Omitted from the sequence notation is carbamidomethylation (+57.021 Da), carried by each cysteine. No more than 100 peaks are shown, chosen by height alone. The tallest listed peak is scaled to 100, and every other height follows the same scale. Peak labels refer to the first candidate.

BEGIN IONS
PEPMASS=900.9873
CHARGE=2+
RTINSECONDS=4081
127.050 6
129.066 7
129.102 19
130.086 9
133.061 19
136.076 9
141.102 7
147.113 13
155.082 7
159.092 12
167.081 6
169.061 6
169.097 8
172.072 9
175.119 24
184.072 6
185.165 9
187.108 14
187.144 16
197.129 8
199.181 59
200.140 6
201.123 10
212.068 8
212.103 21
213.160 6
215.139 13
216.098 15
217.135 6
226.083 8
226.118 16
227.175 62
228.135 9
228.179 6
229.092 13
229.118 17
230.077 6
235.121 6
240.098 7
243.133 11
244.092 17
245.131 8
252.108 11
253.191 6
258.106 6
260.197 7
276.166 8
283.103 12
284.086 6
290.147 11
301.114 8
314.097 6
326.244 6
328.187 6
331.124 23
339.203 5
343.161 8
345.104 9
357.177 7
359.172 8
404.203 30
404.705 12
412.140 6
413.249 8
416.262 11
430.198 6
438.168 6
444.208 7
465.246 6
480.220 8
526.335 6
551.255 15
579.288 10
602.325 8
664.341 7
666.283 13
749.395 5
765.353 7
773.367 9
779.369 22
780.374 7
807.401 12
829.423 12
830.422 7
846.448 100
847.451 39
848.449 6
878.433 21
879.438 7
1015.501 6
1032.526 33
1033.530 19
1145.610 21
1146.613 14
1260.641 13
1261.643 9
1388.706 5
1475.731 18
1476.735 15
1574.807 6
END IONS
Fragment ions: y1 at 175.119, y3 at 416.262, y5 at 602.325, y6 at 749.395, y7 at 846.448, y8 at 1032.526, y9 at 1145.610, y10 at 1260.641, y11 at 1388.706, y12 at 1475.731, y13 at 1574.807, b2 at 227.175, b3 at 326.244, y7-NH3 at 829.423, y8-NH3 at 1015.501, a2 at 199.181, internal-SQD at 331.124, internal-QDL at 357.177, internal-SQDL at 444.208, Imm-W at 159.092, b2 iso1 at 228.179, y7-NH3 iso1 at 830.422, y7 iso1 at 847.451, y7 iso2 at 848.449, y8 iso1 at 1033.530, y9 iso1 at 1146.613, y10 iso1 at 1261.643, y12 iso1 at 1476.735
Best hit: LLVSQDLWPFGEQLR
Probability: 0.99
Other candidates: none in contention
Modified residues: none
Precursor mass error: +1.7 ppm
Share of listed intensity explained: 44%
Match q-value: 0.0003
Residues the ladder does not order: G11-E12, Q13-L14

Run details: Protease used: trypsin. How were the ions fragmented? By HCD.